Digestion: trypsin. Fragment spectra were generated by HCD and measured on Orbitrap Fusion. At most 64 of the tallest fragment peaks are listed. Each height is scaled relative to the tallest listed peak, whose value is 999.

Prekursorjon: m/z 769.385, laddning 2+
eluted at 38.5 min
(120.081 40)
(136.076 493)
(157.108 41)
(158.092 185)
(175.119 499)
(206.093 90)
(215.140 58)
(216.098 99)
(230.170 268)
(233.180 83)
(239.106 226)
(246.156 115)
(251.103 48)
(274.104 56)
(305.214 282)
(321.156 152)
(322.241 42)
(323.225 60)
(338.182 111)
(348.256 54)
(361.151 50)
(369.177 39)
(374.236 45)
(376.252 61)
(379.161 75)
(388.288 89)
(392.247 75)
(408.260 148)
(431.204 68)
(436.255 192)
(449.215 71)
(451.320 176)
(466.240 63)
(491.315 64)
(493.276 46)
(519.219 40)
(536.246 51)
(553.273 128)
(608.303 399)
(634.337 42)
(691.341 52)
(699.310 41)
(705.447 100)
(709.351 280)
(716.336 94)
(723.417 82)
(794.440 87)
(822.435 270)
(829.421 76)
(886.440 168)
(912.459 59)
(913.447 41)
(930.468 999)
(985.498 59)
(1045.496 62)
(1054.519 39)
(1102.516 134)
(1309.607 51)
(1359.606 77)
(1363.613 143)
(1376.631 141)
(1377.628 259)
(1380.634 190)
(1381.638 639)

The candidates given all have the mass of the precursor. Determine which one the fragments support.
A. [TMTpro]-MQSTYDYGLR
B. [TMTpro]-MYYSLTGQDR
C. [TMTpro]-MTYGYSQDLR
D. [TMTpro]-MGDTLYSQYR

Chosen: D ([TMTpro]-MGDTLYSQYR).

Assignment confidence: 99%
Annotation: 930.468: y7, 175.119: y1, 136.076: Y immonium, 608.303: b3, 305.214: cleaved tag, 709.351: b4, 822.435: b5, 436.255: b1, 158.092: y1-NH3, 321.156: y2-NH3, 408.260: a1, 1102.516: y9, 553.273: y4, 338.182: y2, 216.098: int. SQ, 716.336: y5, 794.440: a5, 829.421: y6, 379.161: int. YSQ, 449.215: y3-NH3, 466.240: y3, 1045.496: y8, 912.459: y7-H2O, 985.498: b6, 215.140: int. TL, 274.104: int. GDT, 691.341: b4-H2O, 536.246: y4-NH3, 361.151: int. YSQ-H2O, 251.103: int. YS, 493.276: b2, 913.447: y7-NH3, 157.108: y1-H2O, 699.310: y5-NH3, 1054.519: b7-H2O